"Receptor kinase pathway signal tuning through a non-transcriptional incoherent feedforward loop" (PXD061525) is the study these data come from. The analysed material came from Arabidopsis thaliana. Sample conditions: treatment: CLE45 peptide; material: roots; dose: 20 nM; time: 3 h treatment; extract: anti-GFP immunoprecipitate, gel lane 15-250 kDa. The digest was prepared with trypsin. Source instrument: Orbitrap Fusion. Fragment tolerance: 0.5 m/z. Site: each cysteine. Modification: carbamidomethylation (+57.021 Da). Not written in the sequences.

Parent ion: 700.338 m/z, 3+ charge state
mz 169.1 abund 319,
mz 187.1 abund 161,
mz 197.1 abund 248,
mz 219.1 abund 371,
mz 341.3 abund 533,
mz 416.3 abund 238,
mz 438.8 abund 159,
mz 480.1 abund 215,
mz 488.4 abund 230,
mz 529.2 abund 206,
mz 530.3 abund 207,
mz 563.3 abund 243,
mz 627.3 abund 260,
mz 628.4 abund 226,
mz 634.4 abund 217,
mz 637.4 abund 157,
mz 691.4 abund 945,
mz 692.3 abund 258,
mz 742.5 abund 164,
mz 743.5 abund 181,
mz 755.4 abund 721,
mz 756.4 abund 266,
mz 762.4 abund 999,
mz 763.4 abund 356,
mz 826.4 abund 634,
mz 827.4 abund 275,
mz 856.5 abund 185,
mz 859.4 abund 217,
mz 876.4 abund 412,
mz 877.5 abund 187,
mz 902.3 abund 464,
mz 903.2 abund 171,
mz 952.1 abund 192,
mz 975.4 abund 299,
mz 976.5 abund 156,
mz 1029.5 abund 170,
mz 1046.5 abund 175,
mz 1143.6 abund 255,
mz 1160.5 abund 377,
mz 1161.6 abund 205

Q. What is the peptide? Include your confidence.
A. VGEFNSQNVANIAGAFASM[Oxidation]R
How sure: 0.99

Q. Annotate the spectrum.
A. {"438.8": "b8^2", "480.1": "y4", "488.4": "b9^2", "529.2": "b5-H2O", "530.3": "b5-NH3", "627.3": "y5", "634.4": "b6", "637.4": "b12^2", "755.4": "y7", "756.4": "y7 M+1", "762.4": "b7", "763.4": "b7 M+1", "826.4": "y8", "827.4": "y8 M+1", "859.4": "b8-NH3", "876.4": "b8", "877.5": "b8 M+1", "975.4": "b9", "976.5": "b9 M+1", "1029.5": "b10-NH3", "1046.5": "b10", "1160.5": "b11", "1161.6": "b11 M+1"}

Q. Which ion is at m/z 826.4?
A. At m/z 826.4 the ion is y8, which denotes the last 8 residues (AGAFASMR), charge 1+.

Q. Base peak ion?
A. m/z 762.4 is assigned as b7, that is, the first 7 residues (VGEFNSQ), charge 1+.

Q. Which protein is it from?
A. RAP domain-containing protein, chloroplastic (RAP, Q8VZE7), residues 370 to 389; it is shared, with other genes numbering 2.

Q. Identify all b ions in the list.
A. b6, b7, b8, b9, b10, b11 and b12.